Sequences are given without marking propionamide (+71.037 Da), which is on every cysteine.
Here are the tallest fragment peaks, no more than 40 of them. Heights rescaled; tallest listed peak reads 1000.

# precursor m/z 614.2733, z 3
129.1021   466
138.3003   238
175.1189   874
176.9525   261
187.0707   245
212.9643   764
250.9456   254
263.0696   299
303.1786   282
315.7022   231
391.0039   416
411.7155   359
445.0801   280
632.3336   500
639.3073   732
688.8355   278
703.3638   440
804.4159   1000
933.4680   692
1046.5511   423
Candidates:
1. M(ox)DDSVGCLETAEEAKR	secure, 99%
Chemical formula: C72H121N21O31S2 | Calculated mass: 1839.7979 Da | Mass error: +0.1 ppm | Matched intensity: 58% | Bonds covered: 9 of 15 | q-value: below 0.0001 | Measured neutral mass: 1839.798 Da | Residues whose order the peaks leave open: M1-D2, D3-S4, G6-C7, E12-K15
Identified fragments: {"175.1189": "y1", "632.3336": "y5", "703.3638": "y6", "804.4159": "y7", "933.4680": "y8", "1046.5511": "y9", "639.3073": "y11++", "688.8355": "y12++", "263.0696": "b2"}

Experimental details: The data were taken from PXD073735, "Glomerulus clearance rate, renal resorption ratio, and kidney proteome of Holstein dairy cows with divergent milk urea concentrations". The sample was prepared from Bos taurus. The digestion used trypsin. Instrument: Q Exactive HF.